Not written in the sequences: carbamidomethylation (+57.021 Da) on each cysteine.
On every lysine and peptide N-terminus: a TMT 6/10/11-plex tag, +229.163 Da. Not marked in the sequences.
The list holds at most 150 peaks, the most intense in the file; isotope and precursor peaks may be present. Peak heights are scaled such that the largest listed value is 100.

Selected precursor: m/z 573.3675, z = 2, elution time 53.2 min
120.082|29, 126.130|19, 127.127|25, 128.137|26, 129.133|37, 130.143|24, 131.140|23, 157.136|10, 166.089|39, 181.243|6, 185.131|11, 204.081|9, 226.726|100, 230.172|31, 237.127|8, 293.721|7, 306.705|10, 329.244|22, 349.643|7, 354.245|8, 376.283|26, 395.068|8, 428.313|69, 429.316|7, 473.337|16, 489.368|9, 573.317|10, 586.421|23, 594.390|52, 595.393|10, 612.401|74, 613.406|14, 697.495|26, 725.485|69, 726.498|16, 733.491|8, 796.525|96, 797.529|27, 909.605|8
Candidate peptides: {"VVPSIAIAF": 0.99}
Calculated mass: 1144.7059 Da | Precursor error: +12.7 ppm | Intensity explained: 76% | Backbone bonds with an ion: 7 of 8 | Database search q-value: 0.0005 | Measured neutral mass: 1144.720 Da | Peptide ends: one end was not made by the enzyme
Assigned peaks: 166.089 (y1+), 237.127 (y2+), 329.244 (b1+), 428.313 (b2+), 612.401 (b4+), 725.485 (b5+), 796.525 (b6+), 909.605 (b7+), 594.390 (b4-H2O+), 697.495 (a5+), 157.136 (int(IA-CO)), 185.131 (int(IA)), 120.082 (Imm-F), 230.172 (tag ion), 126.130 (reporter ion), 127.127 (reporter ion), 128.137 (reporter ion), 129.133 (reporter ion), 130.143 (reporter ion), 131.140 (reporter ion), 429.316 (b2+ 13C), 595.393 (b4-H2O+ 13C), 613.406 (b4+ 13C), 726.498 (b5+ 13C), 797.529 (b6+ 13C)

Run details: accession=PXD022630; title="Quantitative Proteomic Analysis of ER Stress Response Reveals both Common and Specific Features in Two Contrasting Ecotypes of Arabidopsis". Taxonomy: Arabidopsis thaliana. Sample conditions: material: whole seedlings. Cleaved with trypsin. Instrument and fragmentation method: Q Exactive, HCD.